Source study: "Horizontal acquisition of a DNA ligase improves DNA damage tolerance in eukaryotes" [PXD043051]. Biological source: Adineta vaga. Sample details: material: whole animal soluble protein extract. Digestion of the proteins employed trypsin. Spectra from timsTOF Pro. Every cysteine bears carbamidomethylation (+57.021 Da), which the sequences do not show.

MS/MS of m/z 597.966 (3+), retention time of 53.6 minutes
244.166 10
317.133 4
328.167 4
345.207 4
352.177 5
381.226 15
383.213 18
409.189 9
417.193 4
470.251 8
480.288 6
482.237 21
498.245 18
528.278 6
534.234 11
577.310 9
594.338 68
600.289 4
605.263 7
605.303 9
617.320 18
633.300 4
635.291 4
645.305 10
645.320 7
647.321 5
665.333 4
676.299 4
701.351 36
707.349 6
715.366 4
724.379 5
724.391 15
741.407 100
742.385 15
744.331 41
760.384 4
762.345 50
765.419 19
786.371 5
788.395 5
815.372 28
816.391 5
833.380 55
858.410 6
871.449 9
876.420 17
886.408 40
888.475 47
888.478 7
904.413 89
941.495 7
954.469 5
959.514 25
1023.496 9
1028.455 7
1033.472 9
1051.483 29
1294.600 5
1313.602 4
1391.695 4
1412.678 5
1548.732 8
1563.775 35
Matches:
1. EVDRFDAAFFNVHPK: high
Calculated monoisotopic mass: 1790.8740 Da
Cleavages seen: 10 of 14
Order not shown by the fragments: E1-V2, D3-F5, P14-K15
Fragment annotation:
mz,ion
244.166,y2
381.226,y3
480.288,y4
594.338,y5
741.407,y6
888.475,y7
959.514,y8
1563.775,y13
647.321,b5
762.345,b6
833.380,b7
417.193,b7 2+
904.413,b8
1051.483,b9
1548.732,b13
577.310,y5-NH3
724.379,y6-NH3
871.449,y7-NH3
482.237,b4-H2O
744.331,b6-H2O
815.372,b7-H2O
886.408,b8-H2O
1033.472,b9-H2O
1294.600,b11-H2O
876.420,a8
1023.496,a9
409.189,FFN internal
498.245,FNVH internal
534.234,DRFD internal